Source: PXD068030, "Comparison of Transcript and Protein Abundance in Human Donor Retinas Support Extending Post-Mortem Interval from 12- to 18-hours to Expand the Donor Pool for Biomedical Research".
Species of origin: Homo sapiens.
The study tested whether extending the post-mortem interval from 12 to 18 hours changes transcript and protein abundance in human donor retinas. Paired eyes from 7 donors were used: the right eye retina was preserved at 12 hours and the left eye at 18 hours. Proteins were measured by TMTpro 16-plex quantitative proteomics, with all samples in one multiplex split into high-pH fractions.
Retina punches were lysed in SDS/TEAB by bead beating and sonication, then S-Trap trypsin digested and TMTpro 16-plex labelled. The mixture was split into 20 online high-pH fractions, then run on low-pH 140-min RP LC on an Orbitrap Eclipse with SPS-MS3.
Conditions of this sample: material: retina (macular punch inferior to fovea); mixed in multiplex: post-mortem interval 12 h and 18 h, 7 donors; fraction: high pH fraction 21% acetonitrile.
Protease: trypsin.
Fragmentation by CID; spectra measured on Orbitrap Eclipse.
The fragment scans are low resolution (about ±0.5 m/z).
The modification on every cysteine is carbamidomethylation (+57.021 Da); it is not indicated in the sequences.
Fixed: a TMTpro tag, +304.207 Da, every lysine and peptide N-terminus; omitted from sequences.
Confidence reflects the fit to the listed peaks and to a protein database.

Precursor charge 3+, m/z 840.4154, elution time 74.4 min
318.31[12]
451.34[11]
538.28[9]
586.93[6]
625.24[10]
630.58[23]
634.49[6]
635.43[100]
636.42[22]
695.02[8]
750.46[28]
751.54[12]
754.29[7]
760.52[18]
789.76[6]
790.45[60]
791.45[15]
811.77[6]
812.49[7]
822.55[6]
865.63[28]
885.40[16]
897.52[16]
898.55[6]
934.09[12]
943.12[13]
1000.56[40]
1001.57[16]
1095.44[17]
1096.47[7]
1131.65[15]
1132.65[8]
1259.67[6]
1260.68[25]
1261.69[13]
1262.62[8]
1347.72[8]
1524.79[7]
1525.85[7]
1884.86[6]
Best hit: EAN(+0.98)GLPIMESN(+0.98)CFDPSK (confidence 90%)
Mods: deamidation on N3 and deamidation on N11 | Molecular formula: C96[13C]14H173N21[15N]4O37S2 | Precursor mass error: +1.1 ppm | Protein: NADH dehydrogenase [ubiquinone] 1 beta subcomplex subunit 11, mitochondrial (NDUFB11, Q9NX14) | Taxon: Homo sapiens
Annotated peaks: y3++ 318.31, y1 451.34, y2 538.28, y7++ 586.93, y8++ 630.58, y3 635.43, y3 M+1 636.42, y9++ 695.02, y4 750.46, y4 M+1 751.54, y10++ 760.52, b5 790.45, b5 M+1 791.45, b12++ 811.77, y12++ 865.63, b13++ 885.40, y5 897.52, y5 M+1 898.55, b14-H2O++ 934.09, b14++ 943.12, b7 1000.56, b7 M+1 1001.57, b8 1131.65, b8 M+1 1132.65, y8 1259.67, b9 1260.68, b9 M+1 1261.69, b10 1347.72, b14 1884.86